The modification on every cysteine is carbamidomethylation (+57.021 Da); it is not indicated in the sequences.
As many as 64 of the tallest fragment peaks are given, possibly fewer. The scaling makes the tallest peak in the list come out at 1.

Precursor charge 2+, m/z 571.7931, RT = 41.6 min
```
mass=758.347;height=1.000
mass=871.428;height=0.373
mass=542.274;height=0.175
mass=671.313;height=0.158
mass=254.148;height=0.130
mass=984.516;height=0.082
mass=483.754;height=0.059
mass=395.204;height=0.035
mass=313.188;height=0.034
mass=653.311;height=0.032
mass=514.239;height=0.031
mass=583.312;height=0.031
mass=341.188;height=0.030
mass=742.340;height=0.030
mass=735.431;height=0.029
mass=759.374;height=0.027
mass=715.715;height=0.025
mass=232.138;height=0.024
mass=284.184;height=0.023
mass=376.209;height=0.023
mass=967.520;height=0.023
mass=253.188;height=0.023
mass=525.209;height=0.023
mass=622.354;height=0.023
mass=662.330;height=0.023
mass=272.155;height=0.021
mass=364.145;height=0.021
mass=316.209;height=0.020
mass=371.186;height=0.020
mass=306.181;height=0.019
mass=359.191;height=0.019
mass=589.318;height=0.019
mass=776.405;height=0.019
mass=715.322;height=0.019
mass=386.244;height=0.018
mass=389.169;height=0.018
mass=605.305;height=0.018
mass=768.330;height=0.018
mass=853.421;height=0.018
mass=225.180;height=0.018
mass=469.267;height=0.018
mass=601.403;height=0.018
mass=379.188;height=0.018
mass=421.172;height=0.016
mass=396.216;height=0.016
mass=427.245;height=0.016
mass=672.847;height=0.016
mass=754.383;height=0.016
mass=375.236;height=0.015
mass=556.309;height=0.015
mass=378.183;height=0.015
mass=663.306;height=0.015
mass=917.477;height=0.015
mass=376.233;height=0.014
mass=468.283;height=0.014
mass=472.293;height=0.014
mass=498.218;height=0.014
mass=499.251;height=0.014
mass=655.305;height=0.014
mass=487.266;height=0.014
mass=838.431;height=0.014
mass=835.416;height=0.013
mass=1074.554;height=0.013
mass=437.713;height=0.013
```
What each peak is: 232.14 y_2 +GR, 395.20 y_3 +Y, 542.27 y_4 +F, 671.31 y_5 +E, 758.35 y_6 +S, 871.43 y_7 +L, 984.52 y_8 +L, 272.16 b_3 +GTL, 653.31 y_5-H2O, 853.42 y_7-H2O, 483.75 y_8-H2O^2, 254.15 b_3-H2O, 583.31 b_6-H2O
Peptide call: GTLLSEFYGR 0.99
Elemental formula: C52H79N13O16 | Calculated mass: 1141.5768 Da | Precursor error: -4.5 ppm | Matched intensity: 69% | Cleavages seen: 7 of 9 | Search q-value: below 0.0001 | Protein match: YjgP/YjgQ family membrane permease (CCNA_01214, A0A0H3C6S8) | Protein's organism: Caulobacter vibrioides | Order not shown by the fragments: G1-T2, G9-R10

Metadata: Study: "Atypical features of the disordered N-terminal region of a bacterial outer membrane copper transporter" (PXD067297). Biological source: Caulobacter vibrioides NA1000. Recorded for this sample: strain: NA1000; medium: PYE. Enzyme used for proteolysis: trypsin. MS/MS acquired on timsTOF Pro.